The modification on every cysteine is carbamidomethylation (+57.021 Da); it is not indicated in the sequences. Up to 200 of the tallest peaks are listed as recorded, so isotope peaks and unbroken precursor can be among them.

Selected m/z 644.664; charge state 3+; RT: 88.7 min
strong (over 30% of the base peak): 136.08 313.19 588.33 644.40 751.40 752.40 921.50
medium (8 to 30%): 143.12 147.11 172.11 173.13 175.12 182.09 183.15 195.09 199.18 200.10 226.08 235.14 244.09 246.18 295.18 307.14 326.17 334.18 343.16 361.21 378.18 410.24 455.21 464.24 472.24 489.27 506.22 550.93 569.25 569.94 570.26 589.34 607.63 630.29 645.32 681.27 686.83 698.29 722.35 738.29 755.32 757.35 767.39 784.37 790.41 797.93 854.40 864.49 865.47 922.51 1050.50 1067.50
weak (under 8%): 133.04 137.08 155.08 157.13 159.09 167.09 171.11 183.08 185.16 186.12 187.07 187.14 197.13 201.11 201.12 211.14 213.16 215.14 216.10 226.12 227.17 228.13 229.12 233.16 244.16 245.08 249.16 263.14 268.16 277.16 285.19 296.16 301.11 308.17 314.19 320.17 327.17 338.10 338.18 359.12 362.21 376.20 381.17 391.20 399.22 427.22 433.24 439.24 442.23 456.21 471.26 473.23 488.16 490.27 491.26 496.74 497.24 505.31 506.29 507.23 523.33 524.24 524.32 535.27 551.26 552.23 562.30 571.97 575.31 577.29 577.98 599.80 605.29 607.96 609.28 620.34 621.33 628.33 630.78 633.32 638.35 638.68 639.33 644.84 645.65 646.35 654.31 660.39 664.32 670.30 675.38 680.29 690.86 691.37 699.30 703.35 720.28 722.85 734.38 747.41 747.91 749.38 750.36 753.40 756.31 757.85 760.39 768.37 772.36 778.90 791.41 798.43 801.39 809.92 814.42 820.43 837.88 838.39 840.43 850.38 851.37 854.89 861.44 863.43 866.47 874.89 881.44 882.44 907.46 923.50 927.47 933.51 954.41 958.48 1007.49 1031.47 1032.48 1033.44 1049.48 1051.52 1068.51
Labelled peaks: 136.08 is Y immonium, 137.08 is Y immonium iso1, 143.12 is int(GI-CO), 147.11 is y1, 171.11 is int(GI), 172.11 is a2, 182.09 is b2-H2O, 183.08 is b2-NH3, 183.15 is int(IP-CO), 187.07 is int(EG), 200.10 is b2, 201.11 is b2 iso1, 201.12 is int(LD-CO), 211.14 is int(IP), 216.10 is int(EN-CO), 226.08 is int(EN-H2O), 228.13 is int(VQ), 229.12 is int(LD), 235.14 is int(YV-CO), 244.09 is int(EN), 245.08 is int(DE), 246.18 is y2, 249.16 is int(IY-CO), 263.14 is int(YV), 277.16 is int(IY), 285.19 is a3, 295.18 is b3-H2O, 296.16 is b3-NH3, 301.11 is int(NEG), 313.19 is b3, 314.19 is b3 iso1, 326.17 is int(PLD), 327.17 is int(PLD) iso1, 334.18 is int(GIY), 343.16 is int(VQD), 359.12 is int(DEN), 361.21 is y3, 362.21 is y3 iso1, 376.20 is y6++, 391.20 is int(YVQ), 410.24 is b4, 433.24 is int(GIYV), 442.23 is int(VQDV), 455.21 is int(PLDE), 456.21 is int(PLDE) iso1, 471.26 is y4-H2O, 472.24 is y4-NH3, 488.16 is int(DENE), 489.27 is y4, 490.27 is y4 iso1, 505.31 is b5-H2O, 506.22 is int(YVQD), 506.29 is b5-NH3, 507.23 is int(YVQD) iso1, 523.33 is b5, 588.33 is y5, 589.34 is y5 iso1, 620.34 is b6-H2O, 621.33 is b6-NH3, 638.35 is b6, 698.29 is int(PLDENE), 699.30 is int(PLDENE) iso1, 734.38 is y6-NH3, 749.38 is b7-H2O, 750.36 is b7-NH3, 751.40 is y6, 752.40 is y6 iso1, 753.40 is y6 iso2, 767.39 is b7, 801.39 is y14-NH3++, 863.43 is b8-H2O, 864.49 is y7, 881.44 is b8, 882.44 is b8 iso1, 921.50 is y8, 922.51 is y8 iso1, 1049.48 is b10-H2O, 1067.50 is b10, 1068.51 is b10 iso1
Shortlist:
#1 QAIPLDENEGIYVQDVK selected as M+1 (fairly confident, 90%)
PTMs: none | Chemical formula: C85H135N21O30 | From protein: Major vault protein (MVP, Q14764) | Residues: 378-394 | Neutral mass: 1930.970 Da (M+1 peak) | Residues whose order the peaks leave open: Q1-A2

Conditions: Species: Homo sapiens. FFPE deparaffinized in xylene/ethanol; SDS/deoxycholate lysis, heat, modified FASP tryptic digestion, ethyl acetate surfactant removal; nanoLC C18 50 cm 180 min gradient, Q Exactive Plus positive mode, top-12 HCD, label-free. The sample: material: colon mucosal biopsy (sigmoid colon); clinical group: healthy; treatment: formalin-fixed paraffin-embedded; time: 30 min at room temperature before stabilization; method: label-free nanoLC-MS/MS, Q Exactive Plus, positive HCD. Proteins were digested with trypsin. For these spectra the fragmentation method was HCD.